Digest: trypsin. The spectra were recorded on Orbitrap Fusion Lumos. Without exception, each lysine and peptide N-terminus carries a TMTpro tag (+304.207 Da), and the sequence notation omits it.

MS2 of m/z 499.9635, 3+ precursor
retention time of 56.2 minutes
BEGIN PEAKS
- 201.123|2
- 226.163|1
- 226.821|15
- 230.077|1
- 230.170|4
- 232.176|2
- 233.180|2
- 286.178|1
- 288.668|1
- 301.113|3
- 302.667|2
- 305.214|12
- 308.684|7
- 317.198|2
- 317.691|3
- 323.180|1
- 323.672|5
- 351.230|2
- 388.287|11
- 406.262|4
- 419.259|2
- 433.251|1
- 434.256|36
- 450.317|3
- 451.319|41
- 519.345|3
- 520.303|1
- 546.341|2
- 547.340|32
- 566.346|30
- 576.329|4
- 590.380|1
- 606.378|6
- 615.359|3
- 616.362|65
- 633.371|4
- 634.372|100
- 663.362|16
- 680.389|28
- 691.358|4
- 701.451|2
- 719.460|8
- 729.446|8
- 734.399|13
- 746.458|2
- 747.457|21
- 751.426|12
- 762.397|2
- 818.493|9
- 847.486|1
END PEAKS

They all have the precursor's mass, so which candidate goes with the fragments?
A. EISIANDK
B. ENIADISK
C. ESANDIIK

A, peptide EISIANDK. Number of matched b and y ions: 10 for A, 4 for B and 3 for C.

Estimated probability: 99%
Fragment annotation: 451.319 [y1]; 226.163 [y1++]; 566.346 [y2]; 680.389 [y3]; 751.426 [y4]; 434.256 [b1]; 547.340 [b2]; 634.372 [b3]; 747.457 [b4]; 818.493 [b5]; 663.362 [y3-NH3]; 734.399 [y4-NH3]; 847.486 [y5-NH3]; 616.362 [b3-H2O]; 729.446 [b4-H2O]; 406.262 [a1]; 519.345 [a2]; 606.378 [a3]; 719.460 [a4]; 201.123 [int(IS)]; 230.077 [int(ND)]; 301.113 [int(AND)]; 305.214 [intact tag]